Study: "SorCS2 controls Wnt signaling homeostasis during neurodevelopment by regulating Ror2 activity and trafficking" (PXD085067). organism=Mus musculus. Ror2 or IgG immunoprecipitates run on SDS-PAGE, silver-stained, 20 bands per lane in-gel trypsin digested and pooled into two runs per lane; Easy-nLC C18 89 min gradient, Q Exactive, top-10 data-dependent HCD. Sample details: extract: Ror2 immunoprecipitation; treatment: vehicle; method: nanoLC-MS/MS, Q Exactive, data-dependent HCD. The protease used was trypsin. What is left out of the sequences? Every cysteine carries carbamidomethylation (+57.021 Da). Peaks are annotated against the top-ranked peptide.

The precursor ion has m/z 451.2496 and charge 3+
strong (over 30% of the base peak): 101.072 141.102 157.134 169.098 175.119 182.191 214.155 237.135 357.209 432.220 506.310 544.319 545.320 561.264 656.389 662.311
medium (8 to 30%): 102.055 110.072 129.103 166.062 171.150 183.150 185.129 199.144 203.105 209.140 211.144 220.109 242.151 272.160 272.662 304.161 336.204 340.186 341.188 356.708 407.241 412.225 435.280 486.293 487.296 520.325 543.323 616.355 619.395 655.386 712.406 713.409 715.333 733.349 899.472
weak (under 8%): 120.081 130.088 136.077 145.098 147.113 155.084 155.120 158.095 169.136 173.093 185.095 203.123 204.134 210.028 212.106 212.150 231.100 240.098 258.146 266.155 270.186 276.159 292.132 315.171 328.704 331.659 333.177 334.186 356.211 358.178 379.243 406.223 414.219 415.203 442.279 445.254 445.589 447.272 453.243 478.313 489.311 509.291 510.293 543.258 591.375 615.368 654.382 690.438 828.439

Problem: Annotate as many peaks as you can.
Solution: 175.12 is y1, 304.16 is y2, 432.22 is y3, 561.26 is y4, 662.31 is y5, 331.66 is y5^2, 733.35 is y6, 237.14 is b2, 336.20 is b3, 506.31 is b5, 619.40 is b6, 690.44 is b7, 158.10 is y1-NH3, 543.26 is y4-H2O, 715.33 is y6-H2O, 415.20 is y7-NH3^2, 209.14 is a2, 478.31 is a5, 407.24 is int. HVVA, 101.07 is imm. Q, 102.06 is imm. E, 110.07 is imm. H

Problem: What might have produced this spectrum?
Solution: VHVVALATEQER (confidence 99%)